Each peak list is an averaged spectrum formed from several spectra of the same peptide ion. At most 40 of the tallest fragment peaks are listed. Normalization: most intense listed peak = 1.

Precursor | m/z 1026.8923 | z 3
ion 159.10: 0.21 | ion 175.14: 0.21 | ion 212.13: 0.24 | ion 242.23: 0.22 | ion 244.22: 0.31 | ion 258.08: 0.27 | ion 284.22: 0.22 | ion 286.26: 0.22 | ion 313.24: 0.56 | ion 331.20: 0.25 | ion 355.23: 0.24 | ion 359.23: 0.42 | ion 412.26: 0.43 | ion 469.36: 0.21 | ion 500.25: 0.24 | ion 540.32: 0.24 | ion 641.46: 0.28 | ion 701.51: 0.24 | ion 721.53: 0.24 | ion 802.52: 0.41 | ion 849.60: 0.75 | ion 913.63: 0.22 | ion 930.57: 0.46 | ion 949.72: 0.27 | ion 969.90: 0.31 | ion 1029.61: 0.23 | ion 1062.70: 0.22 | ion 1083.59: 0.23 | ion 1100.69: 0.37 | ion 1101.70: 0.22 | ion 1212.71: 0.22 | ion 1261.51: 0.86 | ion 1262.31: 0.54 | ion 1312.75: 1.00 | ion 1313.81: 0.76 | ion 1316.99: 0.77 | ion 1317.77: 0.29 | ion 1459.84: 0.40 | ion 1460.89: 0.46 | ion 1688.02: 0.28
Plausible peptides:
- ASATVQPFLLLHLDIFPDAVQTLNDALR - 0.99
Formula: C141H224N36O41 | Stretches of unproven order: A1-S2, A3-T4, V5-Q6, F8-L11, H12-L13, D14-I15, P17-D18, Q21-T22, L23-D25, A26-L27
Fragment ions:
175.14 → y1
359.23 → y3
701.51 → y6
930.57 → y8
1029.61 → y9
1100.69 → y10
1312.75 → y12
1459.84 → y13
1688.02 → y15
969.90 → y17++
1212.71 → y21++
1261.51 → y22++
1460.89 → y26++
159.10 → b2
331.20 → b4
913.63 → y8-NH3
1083.59 → y10-NH3
212.13 → b3-H2O
313.24 → b4-H2O
412.26 → b5-H2O
540.32 → b6-H2O
802.52 → y7 or b8
1101.70 → y10 M+1
1313.81 → y12 M+1

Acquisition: The sample was sourced from Zea mays. Fragmentation by HCD. MS2 resolution: low (0.5 m/z tolerance).